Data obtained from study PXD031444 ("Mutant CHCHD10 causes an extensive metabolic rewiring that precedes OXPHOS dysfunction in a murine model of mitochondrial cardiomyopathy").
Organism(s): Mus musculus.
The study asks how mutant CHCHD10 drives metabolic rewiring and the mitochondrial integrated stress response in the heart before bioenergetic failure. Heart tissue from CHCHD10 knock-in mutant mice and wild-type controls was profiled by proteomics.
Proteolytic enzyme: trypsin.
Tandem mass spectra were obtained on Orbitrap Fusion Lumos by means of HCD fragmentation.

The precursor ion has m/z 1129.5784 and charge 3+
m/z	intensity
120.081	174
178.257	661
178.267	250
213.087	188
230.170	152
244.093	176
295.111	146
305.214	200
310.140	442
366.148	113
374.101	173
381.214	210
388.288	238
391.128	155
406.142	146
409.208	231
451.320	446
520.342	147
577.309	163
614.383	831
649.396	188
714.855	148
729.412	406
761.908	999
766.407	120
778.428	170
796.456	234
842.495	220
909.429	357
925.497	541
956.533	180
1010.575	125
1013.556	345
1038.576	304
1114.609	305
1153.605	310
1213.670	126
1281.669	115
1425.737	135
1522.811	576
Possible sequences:
1) FSK[TMTpro]EEIDQM[Oxidation]FAAFPPDVTGNLDYK[TMTpro]: 99%
Modifications: a TMTpro tag on K3, oxidation on M9 and a TMTpro tag on K24
Formula: C142[13C]14H234N30[15N]4O47S
Share of listed intensity explained: 77%
Backbone bonds with an ion: 15 of 23
Protein: Myosin regulatory light chain 2, ventricular/cardiac muscle isoform (Myl2, P51667)
Protein's organism: Mus musculus
Precursor neutral mass: 3385.713 Da
Identified fragments: 120.081 (imm F), 213.087 (PD internal), 244.093 (DQ internal), 295.111 (M[Oxidation]F internal), 305.214 (cleaved tag), 310.140 (PPD internal), 366.148 (M[Oxidation]FA internal), 391.128 (DQM[Oxidation] internal), 409.208 (PPDV internal), 451.320 (y1), 520.342 (SK[TMTpro] internal), 577.309 (b7^2+), 614.383 (y2), 649.396 (b3-H2O), 714.855 (b9^2+), 729.412 (y3), 761.908 (y11^2+), 778.428 (SK[TMTpro]EE internal), 796.456 (b4), 842.495 (y4), 925.497 (b5), 956.533 (y5), 1013.556 (y6), 1038.576 (b6), 1114.609 (y7), 1153.605 (b7), 1213.670 (y8), 1281.669 (b8), 1522.811 (y11)